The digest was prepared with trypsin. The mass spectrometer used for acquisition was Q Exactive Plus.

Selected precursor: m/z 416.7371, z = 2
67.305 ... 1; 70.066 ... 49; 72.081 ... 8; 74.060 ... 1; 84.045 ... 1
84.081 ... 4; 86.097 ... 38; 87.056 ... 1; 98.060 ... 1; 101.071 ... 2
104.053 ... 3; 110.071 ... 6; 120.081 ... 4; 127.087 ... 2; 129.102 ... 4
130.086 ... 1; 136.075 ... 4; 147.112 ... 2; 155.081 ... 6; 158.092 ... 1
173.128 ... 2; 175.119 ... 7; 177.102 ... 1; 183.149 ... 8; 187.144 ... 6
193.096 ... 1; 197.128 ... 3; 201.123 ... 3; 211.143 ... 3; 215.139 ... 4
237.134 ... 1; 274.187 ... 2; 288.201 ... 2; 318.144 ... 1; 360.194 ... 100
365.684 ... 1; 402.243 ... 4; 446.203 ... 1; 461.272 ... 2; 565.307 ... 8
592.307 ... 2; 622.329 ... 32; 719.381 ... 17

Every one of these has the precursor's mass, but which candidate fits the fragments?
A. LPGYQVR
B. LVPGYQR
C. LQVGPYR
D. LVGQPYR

A, peptide LPGYQVR. The counts of b and y ions that match are 8 for A, 3 for B, 3 for C and 3 for D.

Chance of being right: 0.99
Annotation: 70.07 (Imm-P); 72.08 (Imm-V); 84.05 (Imm-Q-NH3); 86.10 (Imm-L/I); 101.07 (Imm-Q); 127.09 (PG-CO internal); 136.08 (Imm-Y); 155.08 (PG internal); 158.09 (y1-NH3+); 175.12 (y1+); 183.15 (a2+); 211.14 (b2+); 274.19 (y2+); 318.14 (PGY internal); 360.19 (y6++); 402.24 (y3+); 446.20 (PGYQ internal); 565.31 (y4+); 622.33 (y5+); 719.38 (y6+)